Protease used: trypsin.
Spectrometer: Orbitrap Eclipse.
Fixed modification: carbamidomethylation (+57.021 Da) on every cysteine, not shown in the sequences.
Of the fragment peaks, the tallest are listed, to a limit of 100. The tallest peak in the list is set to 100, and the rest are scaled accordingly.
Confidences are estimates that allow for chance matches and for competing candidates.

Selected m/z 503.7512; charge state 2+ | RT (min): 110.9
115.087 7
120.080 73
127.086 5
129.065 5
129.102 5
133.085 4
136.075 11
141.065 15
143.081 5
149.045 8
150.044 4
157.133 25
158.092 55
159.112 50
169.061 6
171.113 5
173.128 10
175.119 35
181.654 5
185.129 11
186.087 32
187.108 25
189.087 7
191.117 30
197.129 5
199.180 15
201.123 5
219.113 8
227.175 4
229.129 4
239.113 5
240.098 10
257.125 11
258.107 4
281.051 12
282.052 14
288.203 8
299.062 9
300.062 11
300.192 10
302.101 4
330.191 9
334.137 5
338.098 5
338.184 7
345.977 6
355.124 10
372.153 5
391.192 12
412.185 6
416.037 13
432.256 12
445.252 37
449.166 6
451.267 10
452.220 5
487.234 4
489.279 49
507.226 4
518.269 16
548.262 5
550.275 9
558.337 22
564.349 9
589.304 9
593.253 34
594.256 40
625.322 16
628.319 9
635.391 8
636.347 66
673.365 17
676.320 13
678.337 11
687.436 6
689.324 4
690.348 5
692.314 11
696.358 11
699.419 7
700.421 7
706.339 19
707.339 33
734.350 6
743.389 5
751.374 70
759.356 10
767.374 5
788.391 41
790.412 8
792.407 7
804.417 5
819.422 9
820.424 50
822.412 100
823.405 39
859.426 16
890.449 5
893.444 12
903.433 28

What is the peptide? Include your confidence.
FADDLGAAAR
Conf.: near certain

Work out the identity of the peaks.
175.119 = y1 | 445.252 = y5 | 558.337 = y6 | 673.365 = y7 | 788.391 = y8 | 859.426 = y9 | 219.113 = b2 | 334.137 = b3 | 449.166 = b4 | 158.092 = y1-NH3 | 229.129 = y2-NH3 | 191.117 = a2 | 302.101 = internal ADD | 120.080 = immonium F
Further peaks fit a co-eluting peptide: NAADFGGSLR, charge 2, m/z 504.25; its peaks: 186.087 = b2 | 257.125 = b3 | 288.203 = y2 | 372.153 = b4 | 432.256 = y4 | 489.279 = y5 | 636.347 = y6 | 751.374 = y7 | 822.412 = y8 | 893.444 = y9